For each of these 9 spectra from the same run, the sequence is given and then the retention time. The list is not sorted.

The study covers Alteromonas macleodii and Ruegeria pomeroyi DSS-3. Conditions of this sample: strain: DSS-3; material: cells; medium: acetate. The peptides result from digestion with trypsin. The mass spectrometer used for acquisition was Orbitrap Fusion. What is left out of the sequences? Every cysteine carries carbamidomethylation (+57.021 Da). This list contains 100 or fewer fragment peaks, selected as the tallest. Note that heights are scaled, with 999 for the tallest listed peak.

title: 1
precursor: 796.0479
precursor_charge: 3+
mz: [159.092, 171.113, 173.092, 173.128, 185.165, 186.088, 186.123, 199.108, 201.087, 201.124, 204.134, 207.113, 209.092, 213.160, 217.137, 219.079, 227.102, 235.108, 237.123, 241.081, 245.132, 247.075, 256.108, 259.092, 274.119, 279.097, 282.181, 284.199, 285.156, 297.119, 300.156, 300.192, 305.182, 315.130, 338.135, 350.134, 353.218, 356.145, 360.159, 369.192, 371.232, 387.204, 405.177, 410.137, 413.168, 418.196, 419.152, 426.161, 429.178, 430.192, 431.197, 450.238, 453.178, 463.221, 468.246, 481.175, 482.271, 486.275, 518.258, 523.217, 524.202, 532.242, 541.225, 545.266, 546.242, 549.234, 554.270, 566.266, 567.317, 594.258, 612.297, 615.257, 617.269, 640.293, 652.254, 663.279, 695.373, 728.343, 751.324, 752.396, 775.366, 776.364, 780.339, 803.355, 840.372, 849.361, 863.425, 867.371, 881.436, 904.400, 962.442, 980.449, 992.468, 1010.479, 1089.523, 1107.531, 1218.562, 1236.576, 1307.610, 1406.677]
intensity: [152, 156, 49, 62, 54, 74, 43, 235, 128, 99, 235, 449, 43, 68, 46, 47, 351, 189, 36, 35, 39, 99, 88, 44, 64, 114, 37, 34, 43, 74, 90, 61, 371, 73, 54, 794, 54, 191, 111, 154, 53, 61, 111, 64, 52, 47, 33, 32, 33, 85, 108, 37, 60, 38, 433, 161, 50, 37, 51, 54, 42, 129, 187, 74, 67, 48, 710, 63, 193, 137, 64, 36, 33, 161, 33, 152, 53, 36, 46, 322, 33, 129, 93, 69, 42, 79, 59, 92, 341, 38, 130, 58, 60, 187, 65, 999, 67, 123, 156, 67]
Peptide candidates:
1. AYDMIWSIVAEPEEGQVYTGK (prob. 0.99)
Fragment matches: 159.092 -> imm(W), 171.113 -> internal-VA, 173.092 -> internal-AE-CO, 173.128 -> internal-SI-CO, 185.165 -> internal-IV-CO, 186.088 -> internal-GQ, 186.123 -> y2-H2O, 199.108 -> internal-EP-CO, 201.087 -> internal-AE, 201.124 -> internal-SI, 204.134 -> y2, 207.113 -> a2, 209.092 -> internal-EP-H2O, 213.160 -> internal-IV, 217.137 -> internal-MI-CO, 219.079 -> internal-DM-CO, 227.102 -> internal-EP, 235.108 -> b2, 241.081 -> internal-EE-H2O, 245.132 -> internal-MI, 247.075 -> internal-DM, 256.108 -> internal-WS-H2O, 259.092 -> internal-EE, 274.119 -> internal-WS, 279.097 -> internal-YD, 282.181 -> internal-SIV-H2O, 284.199 -> internal-IVA, 285.156 -> internal-GQV, 297.119 -> internal-EGQ-H2O, 300.156 -> internal-VAE, 300.192 -> internal-SIV, 305.182 -> y3, 315.130 -> internal-EGQ, 338.135 -> internal-EPE-H2O, 350.134 -> b3, 356.145 -> internal-EPE, 360.159 -> internal-DMI, 369.192 -> internal-IWS-H2O, 371.232 -> internal-SIVA, 387.204 -> internal-IWS, 410.137 -> internal-YDM, 413.168 -> internal-PEEG, 450.238 -> y4-H2O, 453.178 -> a4, 468.246 -> y4, 481.175 -> b4, 541.225 -> internal-PEEGQ, 545.266 -> y10-H2O^2, 546.242 -> internal-DMIW, 554.270 -> y10^2, 566.266 -> a5, 567.317 -> y5, 594.258 -> b5, 640.293 -> internal-PEEGQV, 695.373 -> y6, 752.396 -> y7, 780.339 -> b6, 849.361 -> b7-H2O, 863.425 -> y8-H2O, 867.371 -> b7, 881.436 -> y8, 962.442 -> b8-H2O, 980.449 -> b8, 992.468 -> y9-H2O, 1010.479 -> y9, 1089.523 -> y10-H2O, 1107.531 -> y10, 1218.562 -> y11-H2O, 1236.576 -> y11, 1307.610 -> y12, 1406.677 -> y13
RT: 127.2 min

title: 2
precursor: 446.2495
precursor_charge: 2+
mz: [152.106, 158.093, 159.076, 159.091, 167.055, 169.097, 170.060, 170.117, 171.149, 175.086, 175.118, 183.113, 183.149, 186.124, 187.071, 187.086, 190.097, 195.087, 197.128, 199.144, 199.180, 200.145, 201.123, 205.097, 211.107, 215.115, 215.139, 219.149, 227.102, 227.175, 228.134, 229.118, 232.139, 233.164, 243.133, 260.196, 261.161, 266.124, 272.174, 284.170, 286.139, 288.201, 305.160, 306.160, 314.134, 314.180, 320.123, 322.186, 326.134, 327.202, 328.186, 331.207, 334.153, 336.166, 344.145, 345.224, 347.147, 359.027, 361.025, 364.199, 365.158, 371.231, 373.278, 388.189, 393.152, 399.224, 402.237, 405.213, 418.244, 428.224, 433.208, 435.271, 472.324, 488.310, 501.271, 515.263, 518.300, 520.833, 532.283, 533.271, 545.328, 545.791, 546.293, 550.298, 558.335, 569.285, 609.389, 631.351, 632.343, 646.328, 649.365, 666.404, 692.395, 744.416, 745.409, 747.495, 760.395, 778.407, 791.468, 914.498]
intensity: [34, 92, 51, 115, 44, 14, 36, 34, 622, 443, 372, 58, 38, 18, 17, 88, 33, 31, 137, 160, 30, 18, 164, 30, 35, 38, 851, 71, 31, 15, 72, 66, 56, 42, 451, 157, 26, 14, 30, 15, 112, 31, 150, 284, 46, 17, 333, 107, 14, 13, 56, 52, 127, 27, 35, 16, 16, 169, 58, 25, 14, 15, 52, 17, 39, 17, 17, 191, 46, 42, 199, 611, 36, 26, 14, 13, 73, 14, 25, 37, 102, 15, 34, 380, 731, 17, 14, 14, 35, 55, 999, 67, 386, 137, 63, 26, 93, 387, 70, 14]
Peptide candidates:
1. IEVDLFR (prob. 0.90)
2. LEVDLFR (prob. 0.10)
Fragment matches for the leading candidate: 158.093 -> y1-NH3, 175.118 -> y1, 201.123 -> internal-EV-CO, 211.107 -> internal-EV-H2O, 215.139 -> a2, 229.118 -> internal-EV, 233.164 -> internal-LF-CO, 243.133 -> b2, 261.161 -> internal-LF, 305.160 -> y2-NH3, 322.186 -> y2, 326.134 -> internal-EVD-H2O, 328.186 -> internal-VDL, 344.145 -> internal-EVD, 418.244 -> y3-NH3, 435.271 -> y3, 532.283 -> y4-H2O, 533.271 -> y4-NH3, 550.298 -> y4, 631.351 -> y5-H2O, 632.343 -> y5-NH3, 649.365 -> y5, 760.395 -> y6-H2O, 778.407 -> y6
Probably mixed in: VVFGDLIK [z=2] - 199.144 -> b2, 260.196 -> y2, 373.278 -> y3, 488.310 -> y4, 545.328 -> y5, 692.395 -> y6, 791.468 -> y7
RT: 96.8 min

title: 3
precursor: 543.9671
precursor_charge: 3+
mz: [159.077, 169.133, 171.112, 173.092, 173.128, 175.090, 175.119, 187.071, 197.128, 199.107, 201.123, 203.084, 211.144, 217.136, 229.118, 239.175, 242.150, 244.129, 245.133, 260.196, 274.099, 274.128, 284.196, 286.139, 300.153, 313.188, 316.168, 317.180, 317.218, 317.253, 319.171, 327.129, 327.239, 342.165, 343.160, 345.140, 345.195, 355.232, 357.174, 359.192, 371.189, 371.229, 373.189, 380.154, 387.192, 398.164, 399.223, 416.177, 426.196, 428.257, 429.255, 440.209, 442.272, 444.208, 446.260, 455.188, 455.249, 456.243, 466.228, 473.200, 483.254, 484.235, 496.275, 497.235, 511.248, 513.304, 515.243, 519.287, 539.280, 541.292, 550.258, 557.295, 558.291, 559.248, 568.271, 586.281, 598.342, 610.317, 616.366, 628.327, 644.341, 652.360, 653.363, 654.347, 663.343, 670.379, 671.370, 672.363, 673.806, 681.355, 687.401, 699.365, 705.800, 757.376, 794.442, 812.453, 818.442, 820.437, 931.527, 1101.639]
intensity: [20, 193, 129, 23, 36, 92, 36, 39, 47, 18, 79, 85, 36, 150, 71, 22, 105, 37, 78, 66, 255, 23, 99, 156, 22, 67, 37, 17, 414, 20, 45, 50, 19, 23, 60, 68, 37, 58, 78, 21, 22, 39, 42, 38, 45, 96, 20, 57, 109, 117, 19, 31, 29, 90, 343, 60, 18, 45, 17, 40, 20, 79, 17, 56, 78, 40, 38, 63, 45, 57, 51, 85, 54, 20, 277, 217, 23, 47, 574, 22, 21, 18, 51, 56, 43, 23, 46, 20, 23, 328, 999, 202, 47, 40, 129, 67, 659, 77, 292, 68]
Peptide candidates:
1. AATGDIGILMAAVEGLK (prob. 0.99)
Fragment matches: 159.077 -> internal-TG, 171.112 -> internal-IG, 173.092 -> internal-AT, 175.090 -> internal-MA-CO, 187.071 -> internal-EG, 201.123 -> internal-DI-CO, 203.084 -> internal-MA, 217.136 -> internal-LM-CO, 229.118 -> internal-DI, 242.150 -> internal-AAV, 244.129 -> b3, 245.133 -> internal-LM, 260.196 -> y2, 284.196 -> internal-IGI, 286.139 -> internal-GDI, 300.153 -> internal-AVE, 316.168 -> internal-LMA, 317.218 -> y3, 343.160 -> internal-GDIG, 345.140 -> internal-ATGD, 357.174 -> internal-AVEG, 371.189 -> internal-AAVE, 373.189 -> internal-MAAV, 398.164 -> b5-H2O, 399.223 -> internal-DIGI, 416.177 -> b5, 429.255 -> internal-ILMA, 446.260 -> y4, 511.248 -> b6-H2O, 558.291 -> a7, 568.271 -> b7-H2O, 586.281 -> b7, 616.366 -> y6, 670.379 -> y7-NH3, 671.370 -> a8, 681.355 -> b8-H2O, 687.401 -> y7, 699.365 -> b8, 794.442 -> b9-H2O, 812.453 -> b9, 818.442 -> y8, 931.527 -> y9, 1101.639 -> y11
RT: 139.4 min

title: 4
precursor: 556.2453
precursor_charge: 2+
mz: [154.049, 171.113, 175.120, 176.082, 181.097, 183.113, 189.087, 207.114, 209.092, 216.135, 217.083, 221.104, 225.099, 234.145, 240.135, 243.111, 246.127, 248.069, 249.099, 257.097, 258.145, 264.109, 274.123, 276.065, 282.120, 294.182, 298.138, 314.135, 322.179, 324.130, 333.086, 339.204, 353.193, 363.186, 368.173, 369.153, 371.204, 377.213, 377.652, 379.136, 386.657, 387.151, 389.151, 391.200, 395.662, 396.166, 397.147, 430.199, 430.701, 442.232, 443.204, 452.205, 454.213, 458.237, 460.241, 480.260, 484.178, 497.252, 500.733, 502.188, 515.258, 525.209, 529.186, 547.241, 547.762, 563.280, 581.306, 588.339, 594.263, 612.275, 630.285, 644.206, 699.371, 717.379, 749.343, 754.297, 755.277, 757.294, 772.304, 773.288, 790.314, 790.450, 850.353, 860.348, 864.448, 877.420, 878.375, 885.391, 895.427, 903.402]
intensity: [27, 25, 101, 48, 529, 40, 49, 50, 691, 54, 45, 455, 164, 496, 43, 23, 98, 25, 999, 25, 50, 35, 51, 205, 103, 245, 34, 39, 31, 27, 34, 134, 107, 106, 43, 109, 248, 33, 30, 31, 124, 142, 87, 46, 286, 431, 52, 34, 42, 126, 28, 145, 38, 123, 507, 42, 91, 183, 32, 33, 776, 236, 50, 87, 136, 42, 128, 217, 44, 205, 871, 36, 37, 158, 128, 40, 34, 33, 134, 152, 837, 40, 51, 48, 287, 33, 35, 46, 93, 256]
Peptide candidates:
1. (pyro)-QPLCDGSHSK (prob. 0.99)
Fragment matches: 181.097 -> a2, 209.092 -> b2, 216.135 -> y2-H2O, 225.099 -> internal-SH, 234.145 -> y2, 246.127 -> internal-LC-CO, 248.069 -> internal-CD-CO, 264.109 -> internal-GSH-H2O, 274.123 -> internal-LC, 276.065 -> internal-CD, 282.120 -> internal-GSH, 294.182 -> a3, 322.179 -> b3, 333.086 -> internal-CDG, 353.193 -> y3-H2O, 369.153 -> internal-GSHS, 371.204 -> y3, 386.657 -> y7-H2O^2, 387.151 -> y7-NH3^2, 389.151 -> internal-LCD, 395.662 -> y7^2, 397.147 -> internal-DGSH, 452.205 -> y8^2, 458.237 -> y4, 497.252 -> y5-H2O, 500.733 -> y9^2, 515.258 -> y5, 547.241 -> prec-H2O^2, 612.275 -> y6-H2O, 630.285 -> y6, 772.304 -> y7-H2O, 773.288 -> y7-NH3, 790.314 -> y7, 885.391 -> y8-H2O, 903.402 -> y8
RT: 38.1 min

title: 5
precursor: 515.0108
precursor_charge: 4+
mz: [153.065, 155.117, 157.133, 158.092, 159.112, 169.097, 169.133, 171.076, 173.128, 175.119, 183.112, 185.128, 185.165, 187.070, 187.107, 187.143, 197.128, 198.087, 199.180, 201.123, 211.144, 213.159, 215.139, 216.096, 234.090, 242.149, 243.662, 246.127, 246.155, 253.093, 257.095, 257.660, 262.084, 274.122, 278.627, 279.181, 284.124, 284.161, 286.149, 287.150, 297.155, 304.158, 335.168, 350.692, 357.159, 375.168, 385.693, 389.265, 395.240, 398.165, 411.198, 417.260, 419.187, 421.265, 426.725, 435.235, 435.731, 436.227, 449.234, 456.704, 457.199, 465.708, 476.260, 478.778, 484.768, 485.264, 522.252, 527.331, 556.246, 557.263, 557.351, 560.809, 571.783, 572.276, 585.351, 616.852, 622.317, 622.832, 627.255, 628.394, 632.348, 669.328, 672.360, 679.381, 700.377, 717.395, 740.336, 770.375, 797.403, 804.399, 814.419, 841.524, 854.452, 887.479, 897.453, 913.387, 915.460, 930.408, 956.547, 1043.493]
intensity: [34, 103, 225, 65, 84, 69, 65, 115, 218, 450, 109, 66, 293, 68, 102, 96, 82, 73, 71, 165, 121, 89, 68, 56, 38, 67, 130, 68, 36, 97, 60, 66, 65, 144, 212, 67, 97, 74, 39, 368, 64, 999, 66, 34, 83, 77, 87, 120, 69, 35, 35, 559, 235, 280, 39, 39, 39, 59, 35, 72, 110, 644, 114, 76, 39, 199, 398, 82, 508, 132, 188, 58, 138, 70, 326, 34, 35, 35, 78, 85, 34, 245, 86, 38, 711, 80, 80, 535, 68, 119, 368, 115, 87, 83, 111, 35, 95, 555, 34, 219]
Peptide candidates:
1. FRLPADNTVICTLHDER (prob. 0.99)
Fragment matches: 158.092 -> y1-NH3, 169.097 -> internal-PA, 173.128 -> internal-TV-CO, 175.119 -> y1, 183.112 -> internal-TV-H2O, 185.165 -> internal-VI-CO, 187.070 -> internal-AD, 187.143 -> internal-TL-CO, 197.128 -> internal-TL-H2O, 198.087 -> internal-NT-H2O, 201.123 -> internal-TV, 211.144 -> internal-LP, 213.159 -> internal-VI, 215.139 -> internal-TL, 216.096 -> internal-NT, 234.090 -> internal-CT-CO, 246.127 -> internal-IC-CO, 253.093 -> internal-HD, 257.660 -> b4^2, 262.084 -> internal-CT, 274.122 -> internal-IC, 278.627 -> y4^2, 284.124 -> internal-PAD, 286.149 -> y2-H2O, 287.150 -> b2-NH3, 304.158 -> y2, 335.168 -> y5^2, 350.692 -> b6^2, 357.159 -> internal-ICT-H2O, 375.168 -> internal-ICT, 385.693 -> y6^2, 389.265 -> a3, 398.165 -> internal-PADN, 417.260 -> b3, 419.187 -> y3, 449.234 -> b8-H2O^2, 456.704 -> y7-H2O^2, 457.199 -> y7-NH3^2, 465.708 -> y7^2, 522.252 -> y8^2, 556.246 -> y4, 557.351 -> a5, 571.783 -> y9^2, 585.351 -> b5, 669.328 -> y5, 700.377 -> b6, 770.375 -> y6, 814.419 -> b7, 897.453 -> b8-H2O, 913.387 -> y7-NH3, 915.460 -> b8, 930.408 -> y7, 1043.493 -> y8
RT: 90.7 min

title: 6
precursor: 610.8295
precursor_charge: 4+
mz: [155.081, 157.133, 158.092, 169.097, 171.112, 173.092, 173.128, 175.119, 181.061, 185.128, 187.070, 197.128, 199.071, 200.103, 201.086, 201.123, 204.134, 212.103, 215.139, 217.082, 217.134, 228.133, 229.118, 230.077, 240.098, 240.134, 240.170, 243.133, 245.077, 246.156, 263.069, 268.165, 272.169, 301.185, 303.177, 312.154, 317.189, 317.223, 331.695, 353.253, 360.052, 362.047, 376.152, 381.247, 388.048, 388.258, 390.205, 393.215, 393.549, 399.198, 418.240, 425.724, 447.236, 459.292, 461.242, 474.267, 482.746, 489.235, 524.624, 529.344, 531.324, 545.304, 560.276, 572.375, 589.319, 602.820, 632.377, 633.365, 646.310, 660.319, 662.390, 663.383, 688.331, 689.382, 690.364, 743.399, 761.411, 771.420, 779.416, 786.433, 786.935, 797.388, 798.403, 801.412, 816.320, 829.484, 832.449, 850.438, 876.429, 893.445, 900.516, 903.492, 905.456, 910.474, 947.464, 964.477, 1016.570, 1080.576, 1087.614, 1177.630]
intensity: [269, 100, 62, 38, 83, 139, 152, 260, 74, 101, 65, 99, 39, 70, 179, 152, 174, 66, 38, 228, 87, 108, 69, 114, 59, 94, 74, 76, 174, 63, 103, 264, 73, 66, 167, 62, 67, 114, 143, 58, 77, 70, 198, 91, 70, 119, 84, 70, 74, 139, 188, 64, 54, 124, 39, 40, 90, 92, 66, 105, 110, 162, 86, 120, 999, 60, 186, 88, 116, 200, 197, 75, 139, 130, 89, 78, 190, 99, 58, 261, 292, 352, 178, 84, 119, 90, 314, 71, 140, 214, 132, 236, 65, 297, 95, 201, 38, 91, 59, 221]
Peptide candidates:
1. NPLRPEADAVSLPGILHDLEQR (prob. 0.99)
Fragment matches: 158.092 -> y1-NH3, 175.119 -> y1, 212.103 -> b2, 268.165 -> internal-LPG, 303.177 -> y2, 381.247 -> internal-LPGI, 393.215 -> y10^3, 393.549 -> y10^3+i, 399.198 -> y6^2, 482.746 -> b9^2, 545.304 -> y4, 589.319 -> y10^2, 689.382 -> y12^2, 797.388 -> y6, 893.445 -> b8, 910.474 -> y7, 947.464 -> b9-NH3, 964.477 -> b9, 1080.576 -> y9, 1177.630 -> y10
RT: 125.4 min

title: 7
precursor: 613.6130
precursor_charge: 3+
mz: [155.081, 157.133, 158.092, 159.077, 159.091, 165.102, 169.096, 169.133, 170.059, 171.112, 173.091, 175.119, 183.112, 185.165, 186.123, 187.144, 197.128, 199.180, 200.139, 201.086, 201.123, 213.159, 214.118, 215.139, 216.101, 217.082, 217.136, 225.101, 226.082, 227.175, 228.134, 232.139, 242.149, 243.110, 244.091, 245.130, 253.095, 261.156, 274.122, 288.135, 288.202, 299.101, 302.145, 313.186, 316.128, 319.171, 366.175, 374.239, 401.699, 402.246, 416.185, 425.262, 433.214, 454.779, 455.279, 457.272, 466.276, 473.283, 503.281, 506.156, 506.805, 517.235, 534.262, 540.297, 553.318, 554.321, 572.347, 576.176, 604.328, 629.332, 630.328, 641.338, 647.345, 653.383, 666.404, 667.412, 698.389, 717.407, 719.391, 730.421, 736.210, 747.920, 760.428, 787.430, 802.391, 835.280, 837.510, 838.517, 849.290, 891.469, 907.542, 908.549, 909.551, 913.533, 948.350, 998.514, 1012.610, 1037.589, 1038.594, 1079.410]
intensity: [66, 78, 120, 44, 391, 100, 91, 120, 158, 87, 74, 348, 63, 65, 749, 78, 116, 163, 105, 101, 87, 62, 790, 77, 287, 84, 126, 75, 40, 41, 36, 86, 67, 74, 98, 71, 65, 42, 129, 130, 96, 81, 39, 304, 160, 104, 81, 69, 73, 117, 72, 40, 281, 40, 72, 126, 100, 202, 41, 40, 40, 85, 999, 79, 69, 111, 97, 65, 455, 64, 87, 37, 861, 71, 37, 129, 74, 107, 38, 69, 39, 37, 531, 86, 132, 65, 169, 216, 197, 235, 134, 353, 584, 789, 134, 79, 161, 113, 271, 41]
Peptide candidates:
1. ICSEEDDVMLITNSGR (prob. 0.99)
Fragment matches: 158.092 -> y1-NH3, 175.119 -> y1, 232.139 -> y2, 274.122 -> b2, 302.145 -> y3-NH3, 319.171 -> y3, 416.185 -> y4-NH3, 433.214 -> y4, 506.156 -> internal-CSEE, 517.235 -> y5-NH3, 534.262 -> y5, 629.332 -> y6-H2O, 647.345 -> y6, 760.428 -> y7, 849.290 -> b7, 891.469 -> y8, 948.350 -> b8
Probably mixed in: NVVPVTLELGGK [z=2] - 214.118 -> b2, 261.156 -> y3, 313.186 -> b3, 374.239 -> y4, 503.281 -> y5, 913.533 -> y9
RT: 90.9 min

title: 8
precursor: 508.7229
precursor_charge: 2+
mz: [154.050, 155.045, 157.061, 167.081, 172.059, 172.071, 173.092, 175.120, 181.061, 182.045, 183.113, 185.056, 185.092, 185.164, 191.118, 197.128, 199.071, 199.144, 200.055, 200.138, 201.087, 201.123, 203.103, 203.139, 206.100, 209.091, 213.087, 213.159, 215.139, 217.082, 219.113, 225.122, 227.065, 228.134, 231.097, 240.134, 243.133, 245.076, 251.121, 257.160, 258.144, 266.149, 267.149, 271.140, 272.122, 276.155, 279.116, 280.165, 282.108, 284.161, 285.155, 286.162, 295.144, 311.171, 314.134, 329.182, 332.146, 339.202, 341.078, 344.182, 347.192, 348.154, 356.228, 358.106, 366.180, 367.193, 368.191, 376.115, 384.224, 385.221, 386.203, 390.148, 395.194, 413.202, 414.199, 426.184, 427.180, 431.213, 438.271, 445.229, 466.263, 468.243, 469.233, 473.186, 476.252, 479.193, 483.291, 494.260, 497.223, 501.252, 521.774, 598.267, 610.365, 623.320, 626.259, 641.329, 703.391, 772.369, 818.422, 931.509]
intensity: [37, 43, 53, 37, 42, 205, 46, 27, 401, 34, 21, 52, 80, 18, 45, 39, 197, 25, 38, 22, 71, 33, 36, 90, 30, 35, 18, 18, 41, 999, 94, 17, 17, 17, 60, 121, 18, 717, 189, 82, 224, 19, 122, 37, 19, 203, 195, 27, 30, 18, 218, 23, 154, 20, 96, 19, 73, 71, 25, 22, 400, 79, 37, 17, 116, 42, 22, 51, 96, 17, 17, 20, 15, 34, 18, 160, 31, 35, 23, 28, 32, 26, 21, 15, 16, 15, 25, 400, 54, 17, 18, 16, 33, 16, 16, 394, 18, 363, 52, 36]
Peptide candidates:
1. DEMFFAEK (prob. 0.99)
Fragment matches: 173.092 -> internal-AE-CO, 191.118 -> internal-FA-CO, 201.087 -> internal-AE, 217.082 -> a2, 219.113 -> internal-FA, 227.065 -> b2-H2O, 245.076 -> b2, 251.121 -> internal-MF-CO, 258.144 -> y2-H2O, 267.149 -> internal-FF-CO, 276.155 -> y2, 279.116 -> internal-MF, 295.144 -> internal-FF, 329.182 -> y3-H2O, 347.192 -> y3, 348.154 -> internal-FAE, 358.106 -> b3-H2O, 366.180 -> internal-FFA, 376.115 -> b3, 426.184 -> internal-MFF, 476.252 -> y4-H2O, 494.260 -> y4, 497.223 -> internal-MFFA, 623.320 -> y5-H2O, 641.329 -> y5, 772.369 -> y6
RT: 83.1 min

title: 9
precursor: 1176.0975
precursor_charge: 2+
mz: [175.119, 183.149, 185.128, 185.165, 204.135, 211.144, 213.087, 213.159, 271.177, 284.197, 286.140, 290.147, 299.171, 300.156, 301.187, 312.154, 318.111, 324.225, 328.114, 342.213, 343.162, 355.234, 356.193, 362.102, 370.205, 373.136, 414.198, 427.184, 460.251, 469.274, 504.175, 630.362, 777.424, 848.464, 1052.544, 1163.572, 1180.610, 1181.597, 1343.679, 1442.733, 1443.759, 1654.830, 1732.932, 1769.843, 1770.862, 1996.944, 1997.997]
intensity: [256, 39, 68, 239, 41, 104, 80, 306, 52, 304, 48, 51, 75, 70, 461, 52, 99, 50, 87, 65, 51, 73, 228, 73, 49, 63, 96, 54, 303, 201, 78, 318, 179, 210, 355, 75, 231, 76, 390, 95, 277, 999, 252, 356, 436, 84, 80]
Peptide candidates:
1. VIAAGGIDPDVYQGFAFGIGIDR (prob. 0.90)
Fragment matches: 175.119 -> y1, 185.128 -> internal-IA, 185.165 -> a2, 213.087 -> internal-DP, 213.159 -> b2, 284.197 -> b3, 286.140 -> internal-GID, 290.147 -> y2, 299.171 -> internal-AGGI, 312.154 -> internal-PDV, 328.114 -> internal-DPD, 343.162 -> internal-GGID, 355.234 -> b4, 427.184 -> internal-DPDV, 460.251 -> y4, 469.274 -> b6, 630.362 -> y6, 777.424 -> y7, 848.464 -> y8, 1052.544 -> y10, 1163.572 -> y11-NH3, 1180.610 -> y11, 1343.679 -> y12, 1442.733 -> y13, 1654.830 -> y15, 1769.843 -> y16, 1996.944 -> y19
RT: 129.3 min